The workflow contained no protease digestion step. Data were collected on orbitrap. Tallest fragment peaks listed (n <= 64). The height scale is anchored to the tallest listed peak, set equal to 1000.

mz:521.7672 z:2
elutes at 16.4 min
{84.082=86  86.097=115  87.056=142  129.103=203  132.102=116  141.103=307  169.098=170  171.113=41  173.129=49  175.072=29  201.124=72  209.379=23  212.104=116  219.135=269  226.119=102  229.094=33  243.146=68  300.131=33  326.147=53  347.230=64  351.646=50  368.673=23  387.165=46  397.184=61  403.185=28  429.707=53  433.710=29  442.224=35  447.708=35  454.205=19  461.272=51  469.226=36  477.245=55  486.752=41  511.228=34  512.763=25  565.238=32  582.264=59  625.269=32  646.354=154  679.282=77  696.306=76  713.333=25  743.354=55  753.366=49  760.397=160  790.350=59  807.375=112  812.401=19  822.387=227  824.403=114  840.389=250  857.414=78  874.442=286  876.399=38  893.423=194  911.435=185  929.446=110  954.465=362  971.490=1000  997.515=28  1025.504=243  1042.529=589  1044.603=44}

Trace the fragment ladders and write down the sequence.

The 2+ precursor ion, m/z 521.7672, has neutral mass 1041.520 Da.

From the C-terminus, the y series, with water plus one proton (19.018) as its origin:
y1 132.102: +113.084 = L/I
y2 219.135: +87.033 = S
y3 347.230: +128.095 = K
y4 461.272: +114.042 = N
y6 646.354: +185.082 = a gap consistent with A + N, or G + Q
y7 760.397: +114.043 = N
y8 874.442: +114.045 = N
y9 971.490: +97.048 = P
MH+ minus the last y ion: 71.04 = A

b-ion series, N-terminus onward, starting at 1.007 (a proton):
b2 169.098: +168.091 = a gap consistent with A + P
b4 397.184: +228.086 = a gap consistent with M + P, or N + N
b5 454.205: +57.021 = G
b6 582.264: +128.059 = Q
b7 696.306: +114.042 = N
b8 824.403: +128.097 = K
b9 911.435: +87.032 = S
The last b ion falls 113.08 short of MH+ minus water, which corresponds to L/I

Match: APNNGQNKSL, calculated mass 1041.520 Da. These steps cannot tell L from I.

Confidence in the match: 0.99
Peak assignments: 971.49 [y9], 1042.53 [p], 954.47 [y9-NH3], 141.10 [a2], 874.44 [y8], 219.14 [y2], 893.42 [b9-H2O], 911.44 [b9], 169.10 [b2], 760.40 [y7], 646.35 [y6], 87.06 [imm N], 132.10 [y1], 212.10 [PN internal], 86.10 [imm L/I], 824.40 [b8], 807.38 [b8-NH3], 84.08 [imm K-NH3], 857.41 [y8-NH3], 679.28 [b7-NH3], 696.31 [b7], 201.12 [y2-H2O], 243.15 [NK internal], 347.23 [y3], 397.18 [b4], 582.26 [b6], 477.25 [y9-H2O²⁺], 326.15 [PNN internal], 461.27 [y4], 447.71 [b9-NH3²⁺], 511.23 [PNNGQ internal], 300.13 [NGQ internal], 229.09 [NN internal], 565.24 [b6-NH3], 625.27 [PNNGQN internal], 512.76 [p-H2O²⁺], 454.21 [b5]